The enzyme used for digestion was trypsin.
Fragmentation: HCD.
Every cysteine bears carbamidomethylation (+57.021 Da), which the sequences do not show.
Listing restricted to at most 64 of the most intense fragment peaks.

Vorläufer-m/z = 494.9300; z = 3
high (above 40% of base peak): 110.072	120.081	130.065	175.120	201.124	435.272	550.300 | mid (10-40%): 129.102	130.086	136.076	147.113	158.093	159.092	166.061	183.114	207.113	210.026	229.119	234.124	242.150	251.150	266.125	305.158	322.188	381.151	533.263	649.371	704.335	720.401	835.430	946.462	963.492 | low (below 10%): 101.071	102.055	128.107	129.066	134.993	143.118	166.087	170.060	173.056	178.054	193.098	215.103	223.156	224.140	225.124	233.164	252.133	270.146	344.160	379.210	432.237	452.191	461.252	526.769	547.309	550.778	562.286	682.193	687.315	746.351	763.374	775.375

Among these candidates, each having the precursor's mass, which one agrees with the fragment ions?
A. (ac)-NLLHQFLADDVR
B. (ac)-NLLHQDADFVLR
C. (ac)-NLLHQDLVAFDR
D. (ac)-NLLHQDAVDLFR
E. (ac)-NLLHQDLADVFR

Candidate D: (ac)-NLLHQDAVDLFR. For the b and y ions, the match counts are 5 for A, 8 for B, 7 for C, 11 for D and 8 for E.

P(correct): 99%
Ions assigned:
175.120,y1
322.188,y2
435.272,y3
550.300,y4
649.371,y5
720.401,y6
835.430,y7
963.492,y8
550.778,y9^2
270.146,b2
763.374,b6
158.093,y1-NH3
946.462,y8-NH3
252.133,b2-H2O
746.351,b6-NH3
129.066,a1
242.150,a2
201.124,int. DL-CO
215.103,int. VD
223.156,int. LH-CO
229.119,int. DL
251.150,int. LH
266.125,int. HQ
379.210,int. LHQ
381.151,int. HQD
452.191,int. HQDA
101.071,Imm-Q
110.072,Imm-H
120.081,Imm-F